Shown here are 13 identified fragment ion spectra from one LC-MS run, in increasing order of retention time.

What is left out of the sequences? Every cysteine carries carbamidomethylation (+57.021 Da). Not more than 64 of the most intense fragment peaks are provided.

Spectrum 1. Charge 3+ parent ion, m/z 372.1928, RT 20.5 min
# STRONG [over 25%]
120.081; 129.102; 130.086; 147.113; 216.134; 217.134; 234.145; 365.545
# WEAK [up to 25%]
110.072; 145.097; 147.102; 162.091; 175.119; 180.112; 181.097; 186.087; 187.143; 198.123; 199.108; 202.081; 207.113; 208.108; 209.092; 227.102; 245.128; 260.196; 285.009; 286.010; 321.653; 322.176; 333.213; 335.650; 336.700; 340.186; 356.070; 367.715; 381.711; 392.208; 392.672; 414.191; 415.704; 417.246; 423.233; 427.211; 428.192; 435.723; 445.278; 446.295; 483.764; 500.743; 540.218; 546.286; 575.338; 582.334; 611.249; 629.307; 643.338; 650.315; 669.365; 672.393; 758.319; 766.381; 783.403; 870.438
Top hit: PFSNSHNALK (confident, 99%)
Modifications: none
Matched intensity: 50%
Observed mass: 1113.557 Da
Stretches of unproven order: P1-F2
Ions assigned: y1 = 147.113, y2 = 260.196, y4 = 445.278, y5 = 582.334, y6 = 669.365, y7 = 783.403, y7++ = 392.208, y8 = 870.438, y8++ = 435.723, b2 = 245.128, b6++ = 335.650, b7++ = 392.672, b8++ = 428.192, y1-H2O = 129.102, y1-NH3 = 130.086, y7-NH3 = 766.381, y8-NH3++ = 427.211, y9-NH3++ = 500.743, a2 = 217.134, Imm-H = 110.072, Imm-F = 120.081

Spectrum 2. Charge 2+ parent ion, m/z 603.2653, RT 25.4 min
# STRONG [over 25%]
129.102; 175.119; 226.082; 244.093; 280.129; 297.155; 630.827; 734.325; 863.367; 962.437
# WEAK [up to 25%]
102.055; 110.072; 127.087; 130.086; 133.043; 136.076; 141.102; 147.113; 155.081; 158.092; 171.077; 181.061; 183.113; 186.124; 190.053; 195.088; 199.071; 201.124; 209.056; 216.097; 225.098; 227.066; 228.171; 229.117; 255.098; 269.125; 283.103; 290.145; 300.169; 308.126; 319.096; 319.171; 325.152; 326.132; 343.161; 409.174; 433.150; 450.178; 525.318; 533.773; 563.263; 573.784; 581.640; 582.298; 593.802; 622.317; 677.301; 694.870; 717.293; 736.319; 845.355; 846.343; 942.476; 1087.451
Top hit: ENVEGNLCDR (confident, 99%)
Modifications: only the fixed ones
Matched intensity: 59%
Observed mass: 1204.516 Da
Stretches of unproven order: E1-N2
Ions assigned: y1 = 175.119, y2 = 290.145, y3 = 450.178, y4 = 563.263, y5 = 677.301, y6 = 734.325, y7 = 863.367, y8 = 962.437, b2 = 244.093, b3 = 343.161, y1-NH3 = 158.092, y3-NH3 = 433.150, y6-NH3 = 717.293, y7-H2O = 845.355, y7-NH3 = 846.343, b2-H2O = 226.082, b2-NH3 = 227.066, b3-H2O = 325.152, b3-NH3 = 326.132, a1 = 102.055, a2 = 216.097, int(VE-CO) = 201.124, int(VE) = 229.117, Imm-C(cam) = 133.043

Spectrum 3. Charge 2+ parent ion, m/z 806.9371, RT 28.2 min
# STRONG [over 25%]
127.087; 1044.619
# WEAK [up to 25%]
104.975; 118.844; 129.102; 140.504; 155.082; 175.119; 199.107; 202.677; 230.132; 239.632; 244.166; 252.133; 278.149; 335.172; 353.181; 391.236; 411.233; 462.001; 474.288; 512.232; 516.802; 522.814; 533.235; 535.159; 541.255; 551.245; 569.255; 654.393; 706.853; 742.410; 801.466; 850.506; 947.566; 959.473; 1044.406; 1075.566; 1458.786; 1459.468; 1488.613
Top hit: GPPTSEPPPVPANKPK (confident, 99%)
Modifications: none
Matched intensity: 75%
Observed mass: 1611.860 Da
Stretches of unproven order: G1-P2, S5-E6, P9-V10, P11-K14, P15-K16
Ions assigned: y2 = 244.166, y6 = 654.393, y8 = 850.506, y9 = 947.566, y9++ = 474.288, y10 = 1044.619, y10++ = 522.814, y14 = 1458.786, b2 = 155.082, b3 = 252.133, b4 = 353.181, b6 = 569.255, b10 = 959.473, y1-H2O = 129.102, b4-H2O = 335.172, b6-H2O = 551.245, a2 = 127.087, int(PT) = 199.107, int(PPPV) = 391.236, int(PANK) = 411.233, int(PPTSE) = 512.232

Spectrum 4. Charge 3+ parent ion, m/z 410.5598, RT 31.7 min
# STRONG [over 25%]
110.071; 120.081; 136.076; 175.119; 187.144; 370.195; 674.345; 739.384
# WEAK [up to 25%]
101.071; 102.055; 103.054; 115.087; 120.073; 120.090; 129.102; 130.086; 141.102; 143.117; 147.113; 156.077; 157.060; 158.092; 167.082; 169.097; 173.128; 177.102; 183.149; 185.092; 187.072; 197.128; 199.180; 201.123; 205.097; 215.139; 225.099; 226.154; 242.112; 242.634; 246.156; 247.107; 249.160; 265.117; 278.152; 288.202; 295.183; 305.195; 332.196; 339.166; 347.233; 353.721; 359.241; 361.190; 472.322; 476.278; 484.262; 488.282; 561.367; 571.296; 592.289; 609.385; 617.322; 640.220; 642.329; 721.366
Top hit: LYTLPASHATR (fairly confident, 95%)
Modifications: none
Matched intensity: 36%
Observed mass: 1228.658 Da
Stretches of unproven order: L1-L4, H8-T10
Ions assigned: y1 = 175.119, y4 = 484.262, y4++ = 242.634, y5 = 571.296, y6 = 642.329, y7 = 739.384, y7++ = 370.195, y1-NH3 = 158.092, y7-H2O = 721.366, y7-H2O++ = 361.190, a2 = 249.160, Imm-H = 110.071, Imm-Y = 136.076
Apparently also in the isolation window: FGEEIAR (2+, m/z 411.21): b2 = 205.097, y2 = 246.156, y3 = 359.241, y4 = 488.282, y5 = 617.322, y6 = 674.345

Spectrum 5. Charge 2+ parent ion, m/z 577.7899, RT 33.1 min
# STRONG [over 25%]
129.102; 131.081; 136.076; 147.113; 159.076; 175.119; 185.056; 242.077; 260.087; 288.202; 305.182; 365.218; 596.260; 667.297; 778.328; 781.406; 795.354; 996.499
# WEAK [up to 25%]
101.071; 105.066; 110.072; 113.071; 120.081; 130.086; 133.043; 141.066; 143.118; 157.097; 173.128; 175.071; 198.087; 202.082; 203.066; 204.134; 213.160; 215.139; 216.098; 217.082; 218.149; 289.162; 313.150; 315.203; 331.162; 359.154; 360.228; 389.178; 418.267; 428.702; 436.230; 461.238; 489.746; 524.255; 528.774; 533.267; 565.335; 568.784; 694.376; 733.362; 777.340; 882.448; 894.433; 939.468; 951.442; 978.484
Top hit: ASGGTSEFITGK (confident, 99%)
Modifications: none
Matched intensity: 37%
Observed mass: 1153.565 Da
Stretches of unproven order: A1-S2
Ions assigned: y1 = 147.113, y2 = 204.134, y3 = 305.182, y4 = 418.267, y5 = 565.335, y6 = 694.376, y7 = 781.406, y8 = 882.448, y10 = 996.499, b2 = 159.076, b3 = 216.098, b10 = 951.442, y1-H2O = 129.102, y1-NH3 = 130.086, y9-H2O++ = 461.238, y10-H2O = 978.484, y10-H2O++ = 489.746, y11-H2O++ = 533.267, b2-H2O = 141.066, b3-H2O = 198.087, a2 = 131.081, precursor-H2O++ = 568.784, int(SGG) = 202.082, Imm-F = 120.081

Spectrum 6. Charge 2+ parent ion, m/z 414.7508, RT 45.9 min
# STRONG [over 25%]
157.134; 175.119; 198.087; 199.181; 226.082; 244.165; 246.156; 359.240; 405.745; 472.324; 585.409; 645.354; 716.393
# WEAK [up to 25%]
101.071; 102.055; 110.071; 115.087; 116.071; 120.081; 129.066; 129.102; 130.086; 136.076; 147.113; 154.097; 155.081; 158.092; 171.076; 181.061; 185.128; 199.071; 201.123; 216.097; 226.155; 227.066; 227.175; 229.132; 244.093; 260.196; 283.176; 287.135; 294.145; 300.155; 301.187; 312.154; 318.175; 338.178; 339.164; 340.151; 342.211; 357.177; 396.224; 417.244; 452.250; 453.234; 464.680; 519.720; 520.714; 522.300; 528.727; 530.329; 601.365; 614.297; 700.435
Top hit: QDILLAR (confident, 99%)
Modifications: none
Matched intensity: 60%
Observed mass: 827.487 Da
Stretches of unproven order: none
Ions assigned: y1 = 175.119, y2 = 246.156, y3 = 359.240, y4 = 472.324, y5 = 585.409, y6 = 700.435, b2 = 244.093, b3 = 357.177, y1-NH3 = 158.092, y2-NH3 = 229.132, y3-NH3 = 342.211, b2-H2O = 226.082, b2-NH3 = 227.066, b3-H2O = 339.164, b3-NH3 = 340.151, b4-H2O = 452.250, b4-NH3 = 453.234, a1 = 101.071, a2 = 216.097, precursor-H2O++ = 405.745, int(LA-CO) = 157.134, int(LA) = 185.128, int(IL-CO) = 199.181, int(IL) = 227.175

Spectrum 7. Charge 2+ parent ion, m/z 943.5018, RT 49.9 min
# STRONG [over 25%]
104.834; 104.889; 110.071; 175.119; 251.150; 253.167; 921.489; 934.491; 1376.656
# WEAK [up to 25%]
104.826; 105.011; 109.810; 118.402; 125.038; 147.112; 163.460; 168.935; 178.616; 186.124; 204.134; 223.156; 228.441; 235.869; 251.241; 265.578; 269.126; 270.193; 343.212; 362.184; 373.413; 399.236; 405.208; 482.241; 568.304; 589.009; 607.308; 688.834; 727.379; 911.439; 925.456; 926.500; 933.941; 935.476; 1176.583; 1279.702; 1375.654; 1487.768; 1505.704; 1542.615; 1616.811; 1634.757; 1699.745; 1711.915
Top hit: IREPLTAQQLETTTER (fairly confident, 90%)
Modifications: none
Matched intensity: 31%
Observed mass: 1884.989 Da
Stretches of unproven order: I1-R2, P4-T6, A7-E11, T14-E15
Ions assigned: y1 = 175.119, y3 = 405.208, y5 = 607.308, y10 = 1176.583, y13 = 1487.768, y14 = 1616.811, b2 = 270.193, b3 = 399.236, b11 = 1279.702, b2-NH3 = 253.167, precursor-H2O++ = 934.491

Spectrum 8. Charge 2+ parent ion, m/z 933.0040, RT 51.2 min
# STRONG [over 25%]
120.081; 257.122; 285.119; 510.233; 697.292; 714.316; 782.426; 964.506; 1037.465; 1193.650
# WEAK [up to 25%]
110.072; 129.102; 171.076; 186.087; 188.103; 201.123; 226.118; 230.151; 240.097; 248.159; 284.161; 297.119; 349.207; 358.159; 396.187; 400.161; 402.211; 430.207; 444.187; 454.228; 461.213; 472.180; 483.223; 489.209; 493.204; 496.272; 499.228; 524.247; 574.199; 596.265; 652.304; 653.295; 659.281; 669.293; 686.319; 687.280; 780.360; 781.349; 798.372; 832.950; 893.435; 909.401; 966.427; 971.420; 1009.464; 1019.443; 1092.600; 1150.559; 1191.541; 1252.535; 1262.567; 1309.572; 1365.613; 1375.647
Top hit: LSTPSSVTKPANSVFTTK (fairly confident, 90%)
Modifications: none
Matched intensity: 24%
Observed mass: 1863.993 Da
Stretches of unproven order: L1-S2, P4-V7, P10-V14, T17-K18
Ions assigned: y2 = 248.159, y3 = 349.207, y4 = 496.272, y9 = 964.506, y10 = 1092.600, y11 = 1193.650, y15++ = 782.426, y16++ = 832.950, b2 = 201.123, y1-H2O = 129.102, y2-H2O = 230.151, b3-H2O = 284.161, Imm-F = 120.081

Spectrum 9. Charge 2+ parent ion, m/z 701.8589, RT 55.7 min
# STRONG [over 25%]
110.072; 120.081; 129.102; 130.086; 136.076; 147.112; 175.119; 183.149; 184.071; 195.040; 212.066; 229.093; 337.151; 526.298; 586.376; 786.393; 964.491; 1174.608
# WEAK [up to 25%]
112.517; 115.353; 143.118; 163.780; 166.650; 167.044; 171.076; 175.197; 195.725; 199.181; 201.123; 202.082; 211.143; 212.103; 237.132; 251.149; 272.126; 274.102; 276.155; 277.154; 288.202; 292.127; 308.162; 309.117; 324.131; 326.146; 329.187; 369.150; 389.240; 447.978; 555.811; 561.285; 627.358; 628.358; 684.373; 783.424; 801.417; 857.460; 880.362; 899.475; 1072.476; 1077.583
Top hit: NNPIYQFHIEK (confident, 99%)
Modifications: none
Matched intensity: 57%
Observed mass: 1401.703 Da
Stretches of unproven order: Q6-F7
Ions assigned: y1 = 147.112, y2 = 276.155, y3 = 389.240, y4 = 526.298, y6 = 801.417, y7 = 964.491, y8 = 1077.583, b2 = 229.093, b3 = 326.146, y1-H2O = 129.102, y1-NH3 = 130.086, y6-H2O = 783.424, b2-NH3 = 212.066, b3-NH3 = 309.117, int(PI-CO) = 183.149, int(PI) = 211.143, int(NP) = 212.103, int(HI) = 251.149, int(IY) = 277.154, int(YQ) = 292.127, int(PIYQFH) = 786.393, Imm-H = 110.072, Imm-F = 120.081, Imm-Y = 136.076

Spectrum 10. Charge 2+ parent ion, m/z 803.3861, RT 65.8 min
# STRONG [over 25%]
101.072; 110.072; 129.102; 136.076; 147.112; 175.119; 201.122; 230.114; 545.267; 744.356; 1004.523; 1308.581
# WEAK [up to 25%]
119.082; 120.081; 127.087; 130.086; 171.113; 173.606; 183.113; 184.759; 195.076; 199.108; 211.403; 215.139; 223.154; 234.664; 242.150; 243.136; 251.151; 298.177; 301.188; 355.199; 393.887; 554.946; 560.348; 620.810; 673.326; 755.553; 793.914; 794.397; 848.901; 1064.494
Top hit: TPVGSCFLAQPESGR (confident, 99%)
Modifications: only the fixed ones
Matched intensity: 32%
Observed mass: 1604.758 Da
Stretches of unproven order: T1-P2, S5-C6, F7-L8, P11-G14
Ions assigned: y1 = 175.119, y5 = 545.267, y6 = 673.326, y7 = 744.356, y9 = 1004.523, b2 = 199.108, b3 = 298.177, b4 = 355.199, a2 = 171.113, Imm-Q = 101.072, Imm-F = 120.081

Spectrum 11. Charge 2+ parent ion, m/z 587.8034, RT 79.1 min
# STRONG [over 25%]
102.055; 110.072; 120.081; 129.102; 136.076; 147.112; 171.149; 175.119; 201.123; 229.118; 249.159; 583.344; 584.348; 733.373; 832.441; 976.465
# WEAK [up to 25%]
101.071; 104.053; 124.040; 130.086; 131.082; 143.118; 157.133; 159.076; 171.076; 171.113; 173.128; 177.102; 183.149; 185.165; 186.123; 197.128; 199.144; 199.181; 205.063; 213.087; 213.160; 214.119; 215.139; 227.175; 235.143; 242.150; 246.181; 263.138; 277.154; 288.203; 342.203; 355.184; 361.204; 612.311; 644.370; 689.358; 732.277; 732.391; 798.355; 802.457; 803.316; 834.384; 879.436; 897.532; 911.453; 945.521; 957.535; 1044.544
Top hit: VVAATEGWWR (fairly confident, 90%)
Modifications: none
Matched intensity: 12%
Observed mass: 1173.592 Da
Stretches of unproven order: T5-W8
Ions assigned: y1 = 175.119, y2 = 361.204, y6 = 834.384, y8 = 976.465, b2 = 199.144, a2 = 171.149, Imm-E = 102.055

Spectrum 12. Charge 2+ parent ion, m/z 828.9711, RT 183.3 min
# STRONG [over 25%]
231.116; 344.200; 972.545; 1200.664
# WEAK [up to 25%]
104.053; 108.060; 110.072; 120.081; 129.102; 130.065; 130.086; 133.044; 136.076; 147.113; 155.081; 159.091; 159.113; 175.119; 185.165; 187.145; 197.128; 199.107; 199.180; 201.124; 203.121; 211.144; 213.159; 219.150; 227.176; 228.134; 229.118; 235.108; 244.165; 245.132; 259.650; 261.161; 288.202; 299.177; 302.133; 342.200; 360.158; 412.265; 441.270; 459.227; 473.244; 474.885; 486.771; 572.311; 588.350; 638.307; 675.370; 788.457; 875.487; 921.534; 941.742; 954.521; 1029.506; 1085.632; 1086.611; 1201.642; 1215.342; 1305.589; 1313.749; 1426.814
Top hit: MVLLDLPSISSQVVR (confident, 99%)
Modifications: none
Matched intensity: 73%
Observed mass: 1655.928 Da
Stretches of unproven order: M1-V2, S11-V14
Ions assigned: y1 = 175.119, y5 = 588.350, y6 = 675.370, y7 = 788.457, y8 = 875.487, y9 = 972.545, y9++ = 486.771, y10 = 1085.632, y11 = 1200.664, y12 = 1313.749, y13 = 1426.814, b2 = 231.116, b3 = 344.200, b5 = 572.311, y9-H2O = 954.521, a2 = 203.121, int(VL-CO) = 185.165, int(LL-CO) = 199.180, int(SI) = 201.124, int(LP) = 211.144, int(VL) = 213.159, int(LL) = 227.176, int(QV) = 228.134, int(LD) = 229.118, int(LLD) = 342.200, int(VLLD) = 441.270, Imm-M = 104.053

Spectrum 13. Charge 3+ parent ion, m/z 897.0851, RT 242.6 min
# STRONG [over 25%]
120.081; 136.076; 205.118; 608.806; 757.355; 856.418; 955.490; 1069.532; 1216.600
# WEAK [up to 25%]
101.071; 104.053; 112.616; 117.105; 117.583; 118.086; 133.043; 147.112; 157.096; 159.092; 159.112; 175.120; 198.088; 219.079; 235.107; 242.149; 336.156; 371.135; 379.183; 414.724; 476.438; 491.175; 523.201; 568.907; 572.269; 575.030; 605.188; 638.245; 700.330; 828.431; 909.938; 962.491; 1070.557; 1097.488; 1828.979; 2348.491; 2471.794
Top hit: RDTAQQGVVNFPYDDFIQCVMSV (fairly confident, 90%)
Modifications: only the fixed ones
Matched intensity: 73%
Observed mass: 2688.233 Da
Stretches of unproven order: R1-Q5, P12-V20
Ions assigned: y1 = 118.086, y2 = 205.118, y3 = 336.156, b5 = 572.269, b6 = 700.330, b7 = 757.355, b7++ = 379.183, b8 = 856.418, b9 = 955.490, b10 = 1069.532, b11 = 1216.600, b11++ = 608.806, a8 = 828.431, int(GV) = 157.096, int(MS) = 219.079, int(IQ) = 242.149, int(PYDD) = 491.175, int(PYDDF) = 638.245, Imm-Q = 101.071, Imm-M = 104.053, Imm-F = 120.081, Imm-C(cam) = 133.043, Imm-Y = 136.076

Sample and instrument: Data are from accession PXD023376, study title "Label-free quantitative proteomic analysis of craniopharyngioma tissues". The sample material stems from Homo sapiens. enzyme=trypsin. Note that the data were acquired on Q Exactive Plus with HCD fragmentation.